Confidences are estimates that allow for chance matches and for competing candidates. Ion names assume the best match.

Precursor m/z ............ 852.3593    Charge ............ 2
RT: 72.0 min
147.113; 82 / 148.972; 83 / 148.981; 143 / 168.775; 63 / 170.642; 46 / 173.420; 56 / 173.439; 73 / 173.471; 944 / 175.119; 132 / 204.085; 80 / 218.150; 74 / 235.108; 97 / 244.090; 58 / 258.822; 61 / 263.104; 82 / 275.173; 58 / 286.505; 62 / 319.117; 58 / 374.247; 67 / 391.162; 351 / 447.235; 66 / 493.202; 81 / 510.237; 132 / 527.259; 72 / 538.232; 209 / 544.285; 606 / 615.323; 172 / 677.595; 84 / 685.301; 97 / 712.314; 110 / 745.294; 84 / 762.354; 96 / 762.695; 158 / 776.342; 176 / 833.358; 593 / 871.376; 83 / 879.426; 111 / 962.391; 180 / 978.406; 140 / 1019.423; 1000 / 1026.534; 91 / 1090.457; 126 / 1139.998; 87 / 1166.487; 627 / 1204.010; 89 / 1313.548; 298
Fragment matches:
* 175.119 = y1
* 235.108 = a2
* 263.104 = b2
* 391.162 = b3
* 447.235 = y4
* 510.237 = a4
* 527.259 = y5-NH3
* 538.232 = b4
* 544.285 = y5
* 615.323 = y6
* 685.301 = b5
* 712.314 = y13-H2O 2+
* 776.342 = y7
* 833.358 = y8
* 871.376 = b7
* 962.391 = y9
* 1019.423 = y10
* 1166.487 = y11
* 1313.548 = y12
Peptide matches:
  FDQFFGEGC[Carboxymethyl]APGSQR - 0.99
Modifications: carboxymethylation on C9; Monoisotopic mass: 1702.7046 Da; Intensity explained: 62%; Bond coverage: 11 of 14; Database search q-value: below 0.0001; Order not shown by the fragments: F1-D2, G12-Q14

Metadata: The sample is from Sus scrofa. Experimental condition: material: vocal fold; treatment: native (not decellularized). Digestion was done with trypsin. The mass spectrometer used for acquisition was Orbitrap Fusion.